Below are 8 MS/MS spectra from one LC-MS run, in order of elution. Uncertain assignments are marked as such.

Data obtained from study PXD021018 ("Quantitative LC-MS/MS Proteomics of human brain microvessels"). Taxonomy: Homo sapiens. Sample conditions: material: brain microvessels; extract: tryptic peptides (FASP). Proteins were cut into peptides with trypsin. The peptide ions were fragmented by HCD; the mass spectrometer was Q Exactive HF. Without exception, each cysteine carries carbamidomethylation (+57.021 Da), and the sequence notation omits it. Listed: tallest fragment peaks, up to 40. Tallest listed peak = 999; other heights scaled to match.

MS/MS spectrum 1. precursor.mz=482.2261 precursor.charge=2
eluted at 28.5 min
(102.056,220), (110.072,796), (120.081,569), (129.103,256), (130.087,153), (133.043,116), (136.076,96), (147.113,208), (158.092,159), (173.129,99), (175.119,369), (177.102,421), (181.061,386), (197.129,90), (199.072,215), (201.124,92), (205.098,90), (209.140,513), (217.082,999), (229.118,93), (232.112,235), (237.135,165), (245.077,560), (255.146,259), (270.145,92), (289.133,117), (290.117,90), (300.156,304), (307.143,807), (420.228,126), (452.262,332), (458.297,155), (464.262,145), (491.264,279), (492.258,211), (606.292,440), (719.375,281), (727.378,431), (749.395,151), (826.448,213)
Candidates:
* DEIDAICK (0.99)
Mods: only the fixed ones; Mass error: -0.3 ppm; Share of listed intensity explained: 44%; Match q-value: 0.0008
Fragment assignments: y1 = 147.113; y2 = 307.143; y3 = 420.228; y4 = 491.264; y5 = 606.292; y6 = 719.375; b2 = 245.077; y1-H2O = 129.103; y1-NH3 = 130.087; y2-H2O = 289.133; y2-NH3 = 290.117; a2 = 217.082; int. IDA = 300.156; E immonium = 102.056; C(cam) immonium = 133.043

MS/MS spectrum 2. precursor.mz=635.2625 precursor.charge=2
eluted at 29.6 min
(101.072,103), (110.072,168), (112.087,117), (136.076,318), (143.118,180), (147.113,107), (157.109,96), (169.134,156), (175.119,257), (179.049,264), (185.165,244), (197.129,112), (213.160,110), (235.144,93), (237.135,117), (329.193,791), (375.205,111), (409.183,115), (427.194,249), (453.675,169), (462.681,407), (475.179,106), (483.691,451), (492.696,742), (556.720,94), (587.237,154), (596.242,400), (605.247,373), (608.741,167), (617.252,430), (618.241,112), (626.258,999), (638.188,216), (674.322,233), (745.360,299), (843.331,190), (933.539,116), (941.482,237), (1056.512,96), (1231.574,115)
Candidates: none found

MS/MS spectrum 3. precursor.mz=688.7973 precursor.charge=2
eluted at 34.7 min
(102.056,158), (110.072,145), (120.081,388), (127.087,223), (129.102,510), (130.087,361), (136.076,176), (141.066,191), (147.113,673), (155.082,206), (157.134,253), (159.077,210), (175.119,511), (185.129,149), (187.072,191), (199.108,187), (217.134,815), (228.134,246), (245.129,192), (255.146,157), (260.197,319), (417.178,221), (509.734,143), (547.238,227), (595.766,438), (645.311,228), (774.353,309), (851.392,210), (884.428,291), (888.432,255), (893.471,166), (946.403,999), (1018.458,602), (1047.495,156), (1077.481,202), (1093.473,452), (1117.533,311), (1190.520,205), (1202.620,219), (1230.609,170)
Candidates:
* GEPFGDEGFHER (0.99)
Mods: none; Mass error: +0.5 ppm; Share of listed intensity explained: 39%; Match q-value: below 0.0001
Fragment assignments: y1 = 175.119; y5 = 645.311; y6 = 774.353; y8 = 946.403; y9 = 1093.473; y9++ = 547.238; y10 = 1190.520; y10++ = 595.766; b2 = 187.072; a2 = 159.077; int. PFGD = 417.178; E immonium = 102.056; H immonium = 110.072; F immonium = 120.081

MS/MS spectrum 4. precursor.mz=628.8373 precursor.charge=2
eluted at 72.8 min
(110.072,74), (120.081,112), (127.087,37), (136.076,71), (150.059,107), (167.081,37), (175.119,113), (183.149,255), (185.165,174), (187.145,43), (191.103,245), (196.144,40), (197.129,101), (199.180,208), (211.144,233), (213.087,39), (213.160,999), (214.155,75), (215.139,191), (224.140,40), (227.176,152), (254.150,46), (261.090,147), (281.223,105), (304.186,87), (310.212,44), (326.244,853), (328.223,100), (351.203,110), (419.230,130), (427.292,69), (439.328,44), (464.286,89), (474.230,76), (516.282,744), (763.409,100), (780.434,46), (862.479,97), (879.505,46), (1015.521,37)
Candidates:
* QLVARPDVVEM (0.80)
Fragment assignments: y1 = 150.059; y9 = 1015.521; b7 = 780.434; b8 = 879.505; y2-H2O = 261.090; b2-H2O = 224.140; b7-NH3 = 763.409; b8-NH3 = 862.479; a2 = 214.155

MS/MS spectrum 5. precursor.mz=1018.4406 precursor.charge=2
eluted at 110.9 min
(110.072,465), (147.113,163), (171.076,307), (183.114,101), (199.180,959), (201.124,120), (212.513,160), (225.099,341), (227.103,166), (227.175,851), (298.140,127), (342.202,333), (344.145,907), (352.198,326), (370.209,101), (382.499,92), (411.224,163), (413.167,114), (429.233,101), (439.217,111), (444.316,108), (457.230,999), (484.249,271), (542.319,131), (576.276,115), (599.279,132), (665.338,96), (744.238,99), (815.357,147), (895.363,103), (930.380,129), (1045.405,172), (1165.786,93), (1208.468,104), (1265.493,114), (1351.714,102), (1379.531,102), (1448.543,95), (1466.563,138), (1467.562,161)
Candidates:
* LLDDISNGYDDSEDGGHTL (0.99)
Mods: none; Mass error: +0.6 ppm; Share of listed intensity explained: 74%; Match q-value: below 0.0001
Fragment assignments: y3 = 370.209; y5 = 484.249; y6 = 599.279; y8 = 815.357; y9 = 930.380; y10 = 1045.405; y11 = 1208.468; y12 = 1265.493; y13 = 1379.531; y14 = 1466.563; b2 = 227.175; b3 = 342.202; b4 = 457.230; y3-H2O = 352.198; y14-H2O = 1448.543; b4-H2O = 439.217; a2 = 199.180; a4 = 429.233; int. IS-H2O = 183.114; int. IS = 201.124; int. LDD = 344.145; H immonium = 110.072; y14 isotope = 1467.562

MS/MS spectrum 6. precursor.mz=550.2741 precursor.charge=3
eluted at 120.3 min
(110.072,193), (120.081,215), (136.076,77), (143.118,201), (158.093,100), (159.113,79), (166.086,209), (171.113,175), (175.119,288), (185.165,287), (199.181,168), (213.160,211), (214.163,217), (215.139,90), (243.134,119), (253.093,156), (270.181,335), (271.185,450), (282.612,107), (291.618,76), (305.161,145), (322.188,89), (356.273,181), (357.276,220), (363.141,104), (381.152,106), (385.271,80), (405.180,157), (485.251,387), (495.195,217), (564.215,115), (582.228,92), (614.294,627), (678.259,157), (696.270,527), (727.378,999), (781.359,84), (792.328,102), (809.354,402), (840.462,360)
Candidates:
* HDQNSNLLIEYFR (0.99)
Mods: none; Mass error: -0.0 ppm; Share of listed intensity explained: 68%; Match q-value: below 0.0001
Fragment assignments: y1 = 175.119; y2 = 322.188; y3 = 485.251; y4 = 614.294; y5 = 727.378; y6 = 840.462; b2 = 253.093; b3 = 381.152; b4 = 495.195; b5 = 582.228; b5++ = 291.618; b6 = 696.270; b7 = 809.354; b7++ = 405.180; y1-NH3 = 158.093; y2-NH3 = 305.161; b3-H2O = 363.141; b5-H2O = 564.215; b5-H2O++ = 282.612; b6-H2O = 678.259; b7-NH3 = 792.328; a7 = 781.359; int. IE-CO = 215.139; int. IE = 243.134; H immonium = 110.072; F immonium = 120.081; Y immonium = 136.076

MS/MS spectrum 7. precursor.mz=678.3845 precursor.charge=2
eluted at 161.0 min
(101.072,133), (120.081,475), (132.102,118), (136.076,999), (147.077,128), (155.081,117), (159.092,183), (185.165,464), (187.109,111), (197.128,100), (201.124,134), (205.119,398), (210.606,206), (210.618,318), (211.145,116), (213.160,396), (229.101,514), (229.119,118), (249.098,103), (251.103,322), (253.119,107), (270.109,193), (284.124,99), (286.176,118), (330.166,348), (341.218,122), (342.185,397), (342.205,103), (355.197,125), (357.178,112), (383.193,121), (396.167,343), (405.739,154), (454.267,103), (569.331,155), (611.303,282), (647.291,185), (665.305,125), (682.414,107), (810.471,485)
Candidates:
* VLENILQPMIVS (0.99)
Mods: none; Mass error: +1.0 ppm; Share of listed intensity explained: 32%; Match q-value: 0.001
Fragment assignments: y2 = 205.119; b2 = 213.160; b3 = 342.205; b5 = 569.331; b6 = 682.414; b7 = 810.471; y2-H2O = 187.109; a2 = 185.165; int. NIL = 341.218; int. PMI = 342.185; int. LEN = 357.178; Q immonium = 101.072

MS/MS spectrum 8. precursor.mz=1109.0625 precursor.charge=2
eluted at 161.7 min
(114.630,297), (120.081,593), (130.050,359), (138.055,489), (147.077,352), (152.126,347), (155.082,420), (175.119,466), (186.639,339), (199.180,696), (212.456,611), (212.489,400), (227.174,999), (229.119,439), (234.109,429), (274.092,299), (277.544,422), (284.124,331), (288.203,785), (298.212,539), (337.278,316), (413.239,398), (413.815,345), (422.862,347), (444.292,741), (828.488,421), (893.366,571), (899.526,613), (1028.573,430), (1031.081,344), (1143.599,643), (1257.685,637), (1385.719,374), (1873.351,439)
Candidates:
* ILATEGDMELDEAGDVIGVLR as its M+1 isotope (0.99)
Mods: none; Share of listed intensity explained: 44%; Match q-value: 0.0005
Fragment assignments: y1 = 175.119; y2 = 288.203; y4 = 444.292; y8 = 828.488; y9 = 899.526; y10 = 1028.573; y11 = 1143.599; y13 = 1385.719; b2 = 227.174; b3 = 298.212; a2 = 199.180; int. LD = 229.119